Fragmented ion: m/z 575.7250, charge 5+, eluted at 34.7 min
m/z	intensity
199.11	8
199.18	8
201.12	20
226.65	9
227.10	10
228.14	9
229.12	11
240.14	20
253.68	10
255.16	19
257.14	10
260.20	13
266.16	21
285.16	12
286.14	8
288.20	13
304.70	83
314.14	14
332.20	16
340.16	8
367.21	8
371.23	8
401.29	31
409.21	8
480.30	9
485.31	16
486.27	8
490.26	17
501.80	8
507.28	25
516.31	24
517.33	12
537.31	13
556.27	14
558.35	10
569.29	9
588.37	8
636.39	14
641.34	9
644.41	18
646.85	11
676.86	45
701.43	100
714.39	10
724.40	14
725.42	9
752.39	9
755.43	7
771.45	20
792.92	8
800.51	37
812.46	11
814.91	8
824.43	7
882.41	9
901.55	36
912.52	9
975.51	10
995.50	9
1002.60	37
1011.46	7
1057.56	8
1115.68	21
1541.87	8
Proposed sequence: HKTLGVEGVQFHPESILTTVGKDLLR
Posterior probability: 0.99
Other contenders: none found
Precursor error: +4.3 ppm; Backbone bonds with an ion: 15 of 25; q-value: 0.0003; From protein: Aminodeoxychorismate synthase, subunit II (pabA, A0A0K2GDM0); Residues: 157-182; Organism: Nitrospira moscoviensis; Order not shown by the fragments: H1-K2, E7-H12, P13-I16, L25-R26
Peak labels:
199.11	8	int(PE-CO)
199.18	8	n/a
201.12	20	int(SI)
226.65	9	n/a
227.10	10	int(PE)
228.14	9	int(VQ)
229.12	11	int(VE)
240.14	20	n/a
253.68	10	n/a
255.16	19	n/a
257.14	10	n/a
260.20	13	n/a
266.16	21	b2
285.16	12	int(GVQ)
286.14	8	int(GVE)
288.20	13	y2
304.70	83	n/a
314.14	14	int(PES)
332.20	16	n/a
340.16	8	n/a
367.21	8	b3
371.23	8	int(TLGV)
401.29	31	y3
409.21	8	n/a
480.30	9	b4
485.31	16	n/a
486.27	8	n/a
490.26	17	n/a
501.80	8	y9 2+
507.28	25	n/a
516.31	24	y4
517.33	12	n/a
537.31	13	b5
556.27	14	n/a
558.35	10	y10 2+
569.29	9	n/a
588.37	8	n/a
636.39	14	b6
641.34	9	n/a
644.41	18	y5
646.85	11	n/a
676.86	45	n/a
701.43	100	y6
714.39	10	n/a
724.40	14	n/a
725.42	9	n/a
752.39	9	n/a
755.43	7	n/a
771.45	20	y14 2+
792.92	8	n/a
800.51	37	y7
812.46	11	n/a
814.91	8	b15-H2O 2+
824.43	7	n/a
882.41	9	n/a
901.55	36	y8
912.52	9	n/a
975.51	10	n/a
995.50	9	n/a
1002.60	37	y9
1011.46	7	n/a
1057.56	8	n/a
1115.68	21	y10
1541.87	8	n/a

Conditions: The analysed material came from Nitrospira moscoviensis. Recorded for this sample: strain: M-1; genome: NZ_CP011801.1; material: cells; medium: NOB mineral salts medium with nitrite; setting: membrane bioreactor, steady state; extract: membrane protein fraction (DDM solubilised). The peptides result from digestion with trypsin. What were the spectra measured on? Q Exactive.